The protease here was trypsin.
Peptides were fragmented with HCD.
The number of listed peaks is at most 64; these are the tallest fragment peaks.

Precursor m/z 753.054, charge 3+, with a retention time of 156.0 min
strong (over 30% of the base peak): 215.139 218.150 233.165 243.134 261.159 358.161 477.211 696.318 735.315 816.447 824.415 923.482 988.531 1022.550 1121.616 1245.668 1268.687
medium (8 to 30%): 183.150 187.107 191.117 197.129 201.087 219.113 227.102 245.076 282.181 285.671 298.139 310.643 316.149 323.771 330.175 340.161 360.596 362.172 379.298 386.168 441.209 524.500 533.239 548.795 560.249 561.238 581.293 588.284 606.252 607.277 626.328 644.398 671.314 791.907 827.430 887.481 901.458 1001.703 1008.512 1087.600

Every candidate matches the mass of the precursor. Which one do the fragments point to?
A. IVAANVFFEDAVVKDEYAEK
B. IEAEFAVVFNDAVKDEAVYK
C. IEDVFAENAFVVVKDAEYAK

Answer: C

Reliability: confident
Peak labels: 191.117: internal FA-CO | 201.087: internal AE | 215.139: a2 | 218.150: y2 | 219.113: internal FA | 243.134: b2 | 245.076: internal ED | 358.161: b3 | 362.172: internal DVF | 386.168: internal AENA | 581.293: y5 | 626.328: y11-NH3++ | 696.318: y6 | 791.907: y14++ | 824.415: y7 | 827.430: y15++ | 923.482: y8 | 1022.550: y9 | 1121.616: y10 | 1268.687: y11
Probable second peptide in the scan: LFGTVTAGDIAEALK (2+), giving 261.159: b2 | 644.398: y6 | 816.447: y8 | 887.481: y9 | 988.531: y10 | 1087.600: y11 | 1245.668: y13